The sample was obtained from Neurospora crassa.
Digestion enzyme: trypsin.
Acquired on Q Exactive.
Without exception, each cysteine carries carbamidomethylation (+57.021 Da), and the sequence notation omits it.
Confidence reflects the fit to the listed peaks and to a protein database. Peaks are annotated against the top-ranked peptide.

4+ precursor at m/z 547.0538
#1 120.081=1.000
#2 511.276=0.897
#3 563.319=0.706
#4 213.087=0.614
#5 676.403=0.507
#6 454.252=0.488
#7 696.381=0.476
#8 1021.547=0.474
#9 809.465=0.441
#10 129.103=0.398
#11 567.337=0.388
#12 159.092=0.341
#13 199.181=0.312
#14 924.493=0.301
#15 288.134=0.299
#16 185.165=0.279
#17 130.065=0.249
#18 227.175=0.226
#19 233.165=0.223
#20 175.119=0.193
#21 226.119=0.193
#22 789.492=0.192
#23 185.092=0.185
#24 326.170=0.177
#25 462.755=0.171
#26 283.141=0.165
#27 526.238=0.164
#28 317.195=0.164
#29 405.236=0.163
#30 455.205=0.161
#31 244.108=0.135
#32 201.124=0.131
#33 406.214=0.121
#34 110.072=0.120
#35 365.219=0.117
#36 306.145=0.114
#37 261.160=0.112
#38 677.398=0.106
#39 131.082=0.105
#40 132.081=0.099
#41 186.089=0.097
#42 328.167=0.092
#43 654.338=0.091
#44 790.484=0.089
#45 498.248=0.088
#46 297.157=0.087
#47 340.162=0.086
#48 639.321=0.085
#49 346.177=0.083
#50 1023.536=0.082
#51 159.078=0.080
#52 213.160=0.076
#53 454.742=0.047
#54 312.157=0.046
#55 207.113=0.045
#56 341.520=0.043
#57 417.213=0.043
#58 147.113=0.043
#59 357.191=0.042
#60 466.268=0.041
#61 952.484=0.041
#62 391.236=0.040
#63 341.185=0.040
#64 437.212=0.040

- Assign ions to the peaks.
  y9²⁺ 511.276, y4 454.252, y6 696.381, y9 1021.547, y7 809.465, y5 567.337, imm. W 159.092, y8 924.493, y1 175.119, b5-NH3²⁺ 226.119, PDI internal 326.170, y8²⁺ 462.755, PGQ internal 283.141, y3 317.195, y7²⁺ 405.236, imm. H 110.072, b2 186.089, b3-NH3 297.157, PGQG internal 340.162, VPD internal 312.157, y9³⁺ iso1 341.520, GWL internal 357.191, y9³⁺ 341.185

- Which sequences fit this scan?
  {"ANKPGQGWLIVPDIELHAAR": 0.99}

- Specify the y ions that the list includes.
  y1, y3, y4, y5, y6, y7, y8 and y9.